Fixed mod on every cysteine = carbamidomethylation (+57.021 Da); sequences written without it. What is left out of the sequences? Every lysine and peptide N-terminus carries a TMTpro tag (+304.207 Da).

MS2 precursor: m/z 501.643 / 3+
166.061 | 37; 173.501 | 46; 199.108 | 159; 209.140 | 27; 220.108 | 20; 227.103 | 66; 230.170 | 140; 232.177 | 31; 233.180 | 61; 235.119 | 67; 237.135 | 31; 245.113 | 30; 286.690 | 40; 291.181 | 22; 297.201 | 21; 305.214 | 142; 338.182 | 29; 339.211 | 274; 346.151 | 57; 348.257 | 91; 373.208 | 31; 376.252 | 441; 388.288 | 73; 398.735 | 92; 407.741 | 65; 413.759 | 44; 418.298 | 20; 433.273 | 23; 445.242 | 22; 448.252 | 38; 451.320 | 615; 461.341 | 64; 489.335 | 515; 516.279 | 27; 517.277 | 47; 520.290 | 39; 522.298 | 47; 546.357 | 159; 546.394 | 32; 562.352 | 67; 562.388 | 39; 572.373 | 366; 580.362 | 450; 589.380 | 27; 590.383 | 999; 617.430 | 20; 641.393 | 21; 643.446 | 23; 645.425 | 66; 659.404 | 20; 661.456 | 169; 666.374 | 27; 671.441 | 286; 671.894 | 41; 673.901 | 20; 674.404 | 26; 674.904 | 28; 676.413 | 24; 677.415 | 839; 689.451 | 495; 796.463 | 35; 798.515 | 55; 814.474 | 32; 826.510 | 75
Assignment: AITVHPEK
Probability correct: 99%
Alternatives: n/a
Mods: only the fixed ones | Molecular formula: C56[13C]14H117N13[15N]4O18 | Calculated mass: 1501.9114 Da | Intensity explained: 83% | Cleavages seen: 7 of 7 | Taxon: Rattus norvegicus
Fragment annotation: int. PE-CO at 199.108 | int. VH-CO at 209.140 | int. PE at 227.103 | int. HP at 235.119 | int. VH at 237.135 | cleaved tag at 305.214 | int. TVH at 338.182 | y(3) 2+ at 339.211 | a(1) at 348.257 | b(1) at 376.252 | y(4)-H2O 2+ at 398.735 | y(4) 2+ at 407.741 | b(5) 2+ at 413.759 | y(1) at 451.320 | a(2) at 461.341 | b(2) at 489.335 | y(2)-H2O at 562.352 | a(3) at 562.388 | b(3)-H2O at 572.373 | y(2) at 580.362 | b(3) at 590.383 | y(3)-H2O at 659.404 | a(4) at 661.456 | b(4)-H2O at 671.441 | y(3) at 677.415 | b(4) at 689.451 | y(4)-H2O at 796.463 | a(5) at 798.515 | y(4) at 814.474 | b(5) at 826.510

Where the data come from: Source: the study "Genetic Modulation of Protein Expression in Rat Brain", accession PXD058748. Source species: Rattus norvegicus. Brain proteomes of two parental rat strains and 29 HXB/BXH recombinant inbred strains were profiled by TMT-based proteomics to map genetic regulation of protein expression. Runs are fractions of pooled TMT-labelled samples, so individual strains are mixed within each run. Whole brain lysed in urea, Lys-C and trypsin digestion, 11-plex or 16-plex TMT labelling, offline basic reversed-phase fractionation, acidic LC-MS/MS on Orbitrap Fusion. Conditions of this sample: material: whole brain. Enzyme: trypsin. The spectra come from Orbitrap Fusion, and fragmentation was by HCD.